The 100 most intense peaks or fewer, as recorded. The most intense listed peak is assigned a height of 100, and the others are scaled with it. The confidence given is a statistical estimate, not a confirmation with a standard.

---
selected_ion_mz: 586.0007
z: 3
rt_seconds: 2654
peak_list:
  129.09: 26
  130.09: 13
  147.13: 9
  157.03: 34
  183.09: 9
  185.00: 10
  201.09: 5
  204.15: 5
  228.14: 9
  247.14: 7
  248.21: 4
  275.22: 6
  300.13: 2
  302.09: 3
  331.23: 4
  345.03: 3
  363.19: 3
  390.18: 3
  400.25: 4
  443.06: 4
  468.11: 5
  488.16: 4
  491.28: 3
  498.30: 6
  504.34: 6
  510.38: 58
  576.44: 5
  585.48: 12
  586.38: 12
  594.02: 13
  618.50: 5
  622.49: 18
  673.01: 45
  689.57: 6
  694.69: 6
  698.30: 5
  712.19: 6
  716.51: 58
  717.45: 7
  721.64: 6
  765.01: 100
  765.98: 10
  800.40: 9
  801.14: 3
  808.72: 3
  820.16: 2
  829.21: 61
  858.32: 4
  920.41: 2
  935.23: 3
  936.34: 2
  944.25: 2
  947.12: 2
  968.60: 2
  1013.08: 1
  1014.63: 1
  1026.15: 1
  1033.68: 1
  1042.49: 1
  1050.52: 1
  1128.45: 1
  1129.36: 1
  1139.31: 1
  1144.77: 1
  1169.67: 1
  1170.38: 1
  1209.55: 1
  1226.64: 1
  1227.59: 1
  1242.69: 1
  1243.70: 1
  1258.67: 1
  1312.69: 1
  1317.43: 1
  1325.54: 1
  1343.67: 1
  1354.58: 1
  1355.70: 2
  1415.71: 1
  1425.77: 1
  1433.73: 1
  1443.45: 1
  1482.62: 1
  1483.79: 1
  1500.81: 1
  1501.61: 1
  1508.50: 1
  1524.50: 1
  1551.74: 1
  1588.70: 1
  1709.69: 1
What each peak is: 765.01 -> y14(2+) | 829.21 -> y7 or y16(2+) | 716.51 -> y13(2+) | 510.38 -> y14(3+) | 673.01 -> y12(2+) or y6 | 157.03 -> b2 | 129.09 -> a2 | 622.49 -> y11(2+) | 594.02 -> y10(2+) | 228.14 -> b3 | 800.40 -> y15(2+) | 201.09 -> y3(2+)
Proposed peptide: VGAPSTGPFLRGNTIIR
Chance of being right: 0.99
Close rivals: n/a
Modified residues: none | Molecular formula: C78H130N24O22 | Monoisotopic mass: 1754.9792 Da | Share of listed intensity explained: 65% | Species: Mus musculus

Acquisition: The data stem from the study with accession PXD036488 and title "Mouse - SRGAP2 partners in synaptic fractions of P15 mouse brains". The sample was prepared from Mus musculus. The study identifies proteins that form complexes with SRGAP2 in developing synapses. Sample conditions: strain: Swiss; material: brain synaptic membrane fraction; time: postnatal day 15; extract: co-immunoprecipitation, on-bead tryptic digest. Proteins were subjected to digestion with trypsin. Spectra from Orbitrap Fusion, fragmentation method HCD. Fragment masses are of low resolution, good to about 0.5 m/z.